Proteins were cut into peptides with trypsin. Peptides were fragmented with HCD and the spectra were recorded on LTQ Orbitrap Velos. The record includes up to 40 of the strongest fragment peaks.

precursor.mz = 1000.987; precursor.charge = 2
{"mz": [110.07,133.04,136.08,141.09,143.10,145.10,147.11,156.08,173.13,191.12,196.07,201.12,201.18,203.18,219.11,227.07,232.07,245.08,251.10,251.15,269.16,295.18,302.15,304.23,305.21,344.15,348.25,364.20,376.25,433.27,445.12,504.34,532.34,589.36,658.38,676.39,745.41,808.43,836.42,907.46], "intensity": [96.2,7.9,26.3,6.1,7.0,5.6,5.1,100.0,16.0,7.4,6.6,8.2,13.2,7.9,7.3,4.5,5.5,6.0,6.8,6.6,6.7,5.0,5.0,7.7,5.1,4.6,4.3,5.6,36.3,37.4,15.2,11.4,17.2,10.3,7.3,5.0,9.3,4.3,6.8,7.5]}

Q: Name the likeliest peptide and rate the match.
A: [+304.2054]-AGVGSC[+57.0215]AFATVEDYLH (high)

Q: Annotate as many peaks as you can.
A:
Imm-H	110.07
Imm-C(cam)	133.04
Imm-Y	136.08
y1	156.08
internal TV-CO	173.13
internal AF-CO	191.12
internal TV	201.12
internal AF	219.11
internal ED-H2O	227.07
internal C[+57.0215]A	232.07
internal ED	245.08
y2-H2O	251.15
y2	269.16
tag ion	305.21
internal VED	344.15
a1	348.25
b1	376.25
b2	433.27
a3	504.34
b3	532.34
b4	589.36
b5-H2O	658.38
b5	676.39
a6	808.43
b6	836.42
b7	907.46

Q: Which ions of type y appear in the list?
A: y1 and y2.

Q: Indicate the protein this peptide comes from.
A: RAN binding protein 9 (Ranbp9, A0A8I5Y176, Rattus norvegicus), residues 694 to 709 (not unique: other genes encoding it, 1).

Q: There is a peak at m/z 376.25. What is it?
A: Peak at m/z 376.25, assigned b1: the first residue (A), charge 1+.

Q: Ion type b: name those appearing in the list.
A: b1, b2, b3, b4, b5, b6 and b7.